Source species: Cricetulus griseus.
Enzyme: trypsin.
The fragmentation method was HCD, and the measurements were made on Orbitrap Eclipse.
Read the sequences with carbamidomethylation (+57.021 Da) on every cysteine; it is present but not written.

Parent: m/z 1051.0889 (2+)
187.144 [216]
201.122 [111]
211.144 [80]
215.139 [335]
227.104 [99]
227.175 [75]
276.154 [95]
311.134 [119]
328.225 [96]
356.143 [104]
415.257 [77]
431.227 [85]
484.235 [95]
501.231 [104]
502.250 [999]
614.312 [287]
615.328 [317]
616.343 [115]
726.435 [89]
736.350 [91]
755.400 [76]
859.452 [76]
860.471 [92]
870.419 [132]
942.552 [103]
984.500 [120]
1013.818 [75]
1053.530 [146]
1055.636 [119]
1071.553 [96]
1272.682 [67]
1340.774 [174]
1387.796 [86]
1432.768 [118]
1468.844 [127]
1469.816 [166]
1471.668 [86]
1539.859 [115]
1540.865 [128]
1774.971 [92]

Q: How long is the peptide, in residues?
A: 19 residues long.

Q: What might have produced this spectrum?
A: TLLSFAQGDIITLLIPEEK
Confidence: firm

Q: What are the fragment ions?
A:
276.154,y2
502.250,y4
615.328,y5
942.552,y8
1055.636,y9
1340.774,y12
1468.844,y13
1539.859,y14
215.139,b2
328.225,b3
415.257,b4
484.235,y4-H2O
1469.816,b14-NH3
187.144,a2
201.122,int(LS)
211.144,int(IP)
227.104,int(PE)
227.175,int(LL)
356.143,int(PEE)
1540.865,y14+i

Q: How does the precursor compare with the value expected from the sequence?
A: theoretical_mz=1051.0932; error=-4.1 ppm.

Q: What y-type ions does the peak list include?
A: y2, y4, y5, y8, y9, y12, y13 and y14.

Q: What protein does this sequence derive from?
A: BAR/IMD domain-containing adapter protein 2-like 1 (H671_4g13261, A0A061I0V1), residues 373 to 391 (other genes whose proteins hold it: 3).

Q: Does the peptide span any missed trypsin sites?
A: It has none.